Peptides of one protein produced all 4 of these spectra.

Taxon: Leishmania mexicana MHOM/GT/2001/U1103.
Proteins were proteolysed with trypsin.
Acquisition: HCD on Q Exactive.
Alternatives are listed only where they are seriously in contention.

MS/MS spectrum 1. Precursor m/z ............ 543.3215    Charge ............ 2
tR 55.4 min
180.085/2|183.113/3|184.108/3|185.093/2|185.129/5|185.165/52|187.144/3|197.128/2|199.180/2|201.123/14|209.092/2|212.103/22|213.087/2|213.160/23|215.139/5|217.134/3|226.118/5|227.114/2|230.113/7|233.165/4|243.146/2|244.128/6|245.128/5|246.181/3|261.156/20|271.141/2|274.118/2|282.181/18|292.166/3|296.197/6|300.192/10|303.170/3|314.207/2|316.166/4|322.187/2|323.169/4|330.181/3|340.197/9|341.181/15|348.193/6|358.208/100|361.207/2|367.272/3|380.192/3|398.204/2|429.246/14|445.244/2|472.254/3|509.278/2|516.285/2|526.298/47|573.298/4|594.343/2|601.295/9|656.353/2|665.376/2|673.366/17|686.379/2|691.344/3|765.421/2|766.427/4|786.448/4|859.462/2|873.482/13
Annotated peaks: {"y2 +NK": 261.156, "y3 +P": 358.208, "y4 +A": 429.246, "y5 +P": 526.298, "y6 +F": 673.366, "y7 +L": 786.448, "y8 +S": 873.482, "b2 +VL": 213.160, "b3 +S": 300.192, "y2-H2O": 243.146, "y2-NH3": 244.128, "y3-H2O": 340.197, "y3-NH3": 341.181, "b3-H2O": 282.181, "a2": 185.165, "LS-H2O internal": 183.113, "PN-CO internal": 184.108, "LS internal": 201.123, "PN internal": 212.103, "FP-CO internal": 217.134, "FP internal": 245.128, "LSL-H2O internal": 296.197, "LSL internal": 314.207, "FPA internal": 316.166, "SLF-H2O internal": 330.181, "SLF internal": 348.193, "PAPN internal": 380.192, "SLFP internal": 445.244}
Putative IDs:
1. VLSLFPAPNK [0.99]

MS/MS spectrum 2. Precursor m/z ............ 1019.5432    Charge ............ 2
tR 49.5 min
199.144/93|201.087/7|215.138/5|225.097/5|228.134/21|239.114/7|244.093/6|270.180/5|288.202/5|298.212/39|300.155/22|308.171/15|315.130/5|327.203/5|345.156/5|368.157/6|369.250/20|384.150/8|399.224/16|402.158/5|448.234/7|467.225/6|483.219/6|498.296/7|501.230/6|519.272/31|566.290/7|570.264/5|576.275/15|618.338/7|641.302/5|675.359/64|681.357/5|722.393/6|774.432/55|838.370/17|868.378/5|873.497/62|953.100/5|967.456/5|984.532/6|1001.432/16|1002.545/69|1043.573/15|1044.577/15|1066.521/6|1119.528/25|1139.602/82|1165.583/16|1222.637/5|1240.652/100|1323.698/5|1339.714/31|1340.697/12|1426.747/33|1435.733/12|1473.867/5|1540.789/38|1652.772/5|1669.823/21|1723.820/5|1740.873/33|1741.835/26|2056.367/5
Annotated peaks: {"y2 +LR": 288.202, "y3 +C[Carbamidomethyl]": 448.234, "y4 +A": 519.272, "y5 +V": 618.338, "y6 +G": 675.359, "y7 +V": 774.432, "y8 +V": 873.497, "y9 +E": 1002.545, "y10 +H": 1139.602, "y11 +T": 1240.652, "y12 +V": 1339.714, "y13 +S": 1426.747, "y14 +N": 1540.789, "y15 +E": 1669.823, "y16 +A": 1740.873, "b2 +VV": 199.144, "b3 +V": 298.212, "b4 +A": 369.250, "b5 +E": 498.296, "b11": 1165.583, "y9-H2O": 984.532, "y11-H2O": 1222.637, "b7-H2O": 681.357, "AE internal": 201.087, "GVA internal": 228.134, "TH internal": 239.114, "EN internal": 244.093, "VVA internal": 270.180, "VAE internal": 300.155, "AEN internal": 315.130, "VGVA internal": 327.203, "THE internal": 368.157, "VVAE internal": 399.224, "VTHE internal": 467.225}
Putative IDs:
1. VVVAENSVTHEVVGVAC[Carbamidomethyl]LR [0.99]

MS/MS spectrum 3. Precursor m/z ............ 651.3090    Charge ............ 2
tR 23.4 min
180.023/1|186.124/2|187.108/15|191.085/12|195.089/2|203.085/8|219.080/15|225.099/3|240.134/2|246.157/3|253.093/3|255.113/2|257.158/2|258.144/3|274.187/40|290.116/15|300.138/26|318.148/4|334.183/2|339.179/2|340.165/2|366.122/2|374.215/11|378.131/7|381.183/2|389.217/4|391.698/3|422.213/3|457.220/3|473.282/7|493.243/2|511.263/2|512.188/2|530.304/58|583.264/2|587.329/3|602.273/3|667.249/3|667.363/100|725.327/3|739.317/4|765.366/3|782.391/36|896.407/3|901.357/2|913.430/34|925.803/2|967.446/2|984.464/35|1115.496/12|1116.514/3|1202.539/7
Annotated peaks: {"y2 +AR": 246.157, "y3 +Q": 374.215, "y4 +V": 473.282, "y5 +G": 530.304, "y6 +H": 667.363, "y6++": 334.183, "y7 +D": 782.391, "y7++": 391.698, "y8 +M": 913.430, "y8++": 457.220, "y9 +A": 984.464, "y10 +M": 1115.496, "y11 +S": 1202.539, "b2 +VS": 187.108, "b3 +M": 318.148, "y7-NH3": 765.366, "y8-NH3": 896.407, "y9-NH3": 967.446, "b3-H2O": 300.138, "SM-CO internal": 191.085, "HG internal": 195.089, "MA internal": 203.085, "SM internal": 219.080, "DH-CO internal": 225.099, "DH internal": 253.093, "SMA internal": 290.116, "HGVQ internal": 422.213}
Putative IDs:
1. VSMAMDHGVQAR [0.99]

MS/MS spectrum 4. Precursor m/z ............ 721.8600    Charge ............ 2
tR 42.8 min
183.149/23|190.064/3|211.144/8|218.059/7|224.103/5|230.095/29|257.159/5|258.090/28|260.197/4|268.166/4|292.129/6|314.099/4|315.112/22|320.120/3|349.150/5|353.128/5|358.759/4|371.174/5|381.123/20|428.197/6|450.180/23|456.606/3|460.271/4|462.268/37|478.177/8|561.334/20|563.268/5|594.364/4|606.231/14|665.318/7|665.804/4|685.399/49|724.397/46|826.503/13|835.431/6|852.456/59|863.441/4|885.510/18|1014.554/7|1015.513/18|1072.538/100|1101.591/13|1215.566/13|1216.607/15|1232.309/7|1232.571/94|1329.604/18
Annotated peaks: {"y4": 462.268, "y5 +V": 561.334, "y6 +Y": 724.397, "y7 +Q": 852.456, "y8 +Y": 1015.513, "y9 +G": 1072.538, "y10 +C[Carbamidomethyl]": 1232.571, "y11++ +P": 665.318, "b2 +LP": 211.144, "b3 +C[Carbamidomethyl]": 371.174, "b4 +G": 428.197, "y2-NH3": 257.159, "y7-NH3": 835.431, "a2": 183.149, "C[Carbamidomethyl]G-CO internal": 190.064, "C[Carbamidomethyl]G internal": 218.059, "PC[Carbamidomethyl]-CO internal": 230.095, "PC[Carbamidomethyl] internal": 258.090, "YQ internal": 292.129, "PC[Carbamidomethyl]G internal": 315.112, "GYQ internal": 349.150, "C[Carbamidomethyl]GY internal": 381.123, "PC[Carbamidomethyl]GY internal": 478.177, "PC[Carbamidomethyl]GYQ internal": 606.231}
Putative IDs:
1. LPC[Carbamidomethyl]GYQYVSTVR [0.99]
Likely co-fragmented peptide: GAVDSESIPLNVSR [z=2] - y6 685.399, y8 885.510, y9 1014.554, y10 1101.591, y11 1216.607

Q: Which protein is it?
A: Cilia- and flagella-associated protein 61 N-terminal domain-containing protein (LMXM_26_0650, E9AY44).

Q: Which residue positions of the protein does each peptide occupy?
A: VVVAENSVTHEVVGVACLR (300-318), VSMAMDHGVQAR (443-454), VLSLFPAPNK (470-479), LPCGYQYVSTVR (1200-1211).

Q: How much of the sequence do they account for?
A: 53 of its 1457 residues (4%).